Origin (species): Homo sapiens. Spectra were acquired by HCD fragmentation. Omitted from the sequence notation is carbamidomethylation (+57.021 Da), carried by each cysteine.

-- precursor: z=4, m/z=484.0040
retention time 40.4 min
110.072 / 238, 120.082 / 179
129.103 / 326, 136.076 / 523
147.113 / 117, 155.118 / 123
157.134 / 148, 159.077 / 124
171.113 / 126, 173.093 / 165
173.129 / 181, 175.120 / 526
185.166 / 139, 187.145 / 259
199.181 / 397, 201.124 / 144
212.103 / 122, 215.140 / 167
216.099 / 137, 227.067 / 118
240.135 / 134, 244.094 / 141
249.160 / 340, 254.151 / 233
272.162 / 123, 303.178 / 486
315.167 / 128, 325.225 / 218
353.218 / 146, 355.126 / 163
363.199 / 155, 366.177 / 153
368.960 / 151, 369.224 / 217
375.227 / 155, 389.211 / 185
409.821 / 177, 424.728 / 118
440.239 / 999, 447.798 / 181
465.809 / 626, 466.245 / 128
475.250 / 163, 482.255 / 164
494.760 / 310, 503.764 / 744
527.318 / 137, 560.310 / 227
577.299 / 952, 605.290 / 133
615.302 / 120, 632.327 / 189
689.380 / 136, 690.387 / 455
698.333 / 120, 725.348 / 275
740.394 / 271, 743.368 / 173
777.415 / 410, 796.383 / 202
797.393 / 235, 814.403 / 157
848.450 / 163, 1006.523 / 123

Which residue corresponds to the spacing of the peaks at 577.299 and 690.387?
Taking the difference yields 113.088, in agreement with leucine or isoleucine (L/I), residue mass 113.084.

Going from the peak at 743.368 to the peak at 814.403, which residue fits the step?
gap=71.035; residue=alanine (A); residue mass=71.037

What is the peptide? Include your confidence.
LGTVEDQALGTASLHHQR
Probability: 99%

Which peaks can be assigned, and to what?
110.072: Imm-H, 159.077: int GT, 171.113: b2, 173.093: int TA, 173.129: int TV-CO, 175.120: y1, 201.124: int TV, 216.099: int DQ-CO, 244.094: int DQ, 254.151: b3-H2O, 272.162: b3, 303.178: y2, 353.218: b4-H2O, 389.211: y6++, 424.728: y7++, 440.239: y3, 466.245: y8-H2O++, 475.250: y8++, 494.760: y9-H2O++, 503.764: y9++, 560.310: y10++, 577.299: y4, 615.302: b6, 690.387: y5, 725.348: b7-H2O, 743.368: b7, 777.415: y6, 796.383: b8-H2O, 814.403: b8, 848.450: y7, 1006.523: y9

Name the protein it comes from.
Potassium voltage-gated channel subfamily A member 5 (KCNA5, P22460), residues 104 to 121.

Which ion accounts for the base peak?
m/z 440.239: y3, the last 3 residues (HQR), charge 1+.

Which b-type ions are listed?
b2, b3, b6, b7 and b8.

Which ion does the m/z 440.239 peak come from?
m/z 440.239 is due to y3, that is, the last 3 residues (HQR), charge 1+.